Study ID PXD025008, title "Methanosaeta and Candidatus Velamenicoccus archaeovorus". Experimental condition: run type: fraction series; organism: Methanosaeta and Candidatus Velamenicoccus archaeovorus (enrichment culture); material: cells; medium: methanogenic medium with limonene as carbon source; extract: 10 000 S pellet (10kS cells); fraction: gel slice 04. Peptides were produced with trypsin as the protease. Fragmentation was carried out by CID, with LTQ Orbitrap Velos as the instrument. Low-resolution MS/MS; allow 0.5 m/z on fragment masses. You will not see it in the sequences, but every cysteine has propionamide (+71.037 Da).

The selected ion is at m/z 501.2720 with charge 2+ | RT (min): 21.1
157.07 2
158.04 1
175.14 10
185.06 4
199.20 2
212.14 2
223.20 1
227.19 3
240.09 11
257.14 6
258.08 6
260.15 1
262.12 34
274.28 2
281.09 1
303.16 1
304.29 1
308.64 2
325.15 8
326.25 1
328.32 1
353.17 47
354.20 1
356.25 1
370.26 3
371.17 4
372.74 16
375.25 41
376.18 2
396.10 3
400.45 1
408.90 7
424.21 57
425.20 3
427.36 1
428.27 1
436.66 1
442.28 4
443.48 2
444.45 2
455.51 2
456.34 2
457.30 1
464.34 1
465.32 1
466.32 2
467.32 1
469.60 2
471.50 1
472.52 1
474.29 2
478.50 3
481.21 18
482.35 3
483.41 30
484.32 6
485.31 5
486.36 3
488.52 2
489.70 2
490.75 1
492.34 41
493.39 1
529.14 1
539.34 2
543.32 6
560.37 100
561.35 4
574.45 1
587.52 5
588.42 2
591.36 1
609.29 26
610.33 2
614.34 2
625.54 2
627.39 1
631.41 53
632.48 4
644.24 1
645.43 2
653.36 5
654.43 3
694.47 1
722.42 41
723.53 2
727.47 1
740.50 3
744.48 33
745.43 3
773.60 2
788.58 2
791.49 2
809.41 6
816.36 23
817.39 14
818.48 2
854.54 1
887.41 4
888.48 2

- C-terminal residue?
  That is arginine (R).

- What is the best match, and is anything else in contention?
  {"EQLAGQISR": "99%"}

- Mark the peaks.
  560.37 is y5; 424.21 is b4-H2O; 631.41 is y6; 353.17 is b3-H2O; 375.25 is y3; 722.42 is b7-H2O; 492.34 is p-H2O^2; 262.12 is y2; 744.48 is y7; 609.29 is b6-H2O; 481.21 is b5-H2O; 372.74 is y7^2; 240.09 is b2-H2O; 175.14 is y1; 809.41 is b8-H2O; 543.32 is y5-NH3; 258.08 is b2; 371.17 is b3; 442.28 is b4; 632.48 is y6 13C; 561.35 is y5 13C; 740.50 is b7; 745.43 is y7 13C; 376.18 is y3 13C

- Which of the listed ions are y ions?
  y1, y2, y3, y5, y6 and y7.

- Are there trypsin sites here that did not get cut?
  There are none.

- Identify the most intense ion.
  m/z 560.37 is identified as y5, representing the last 5 residues (GQISR), charge 1+.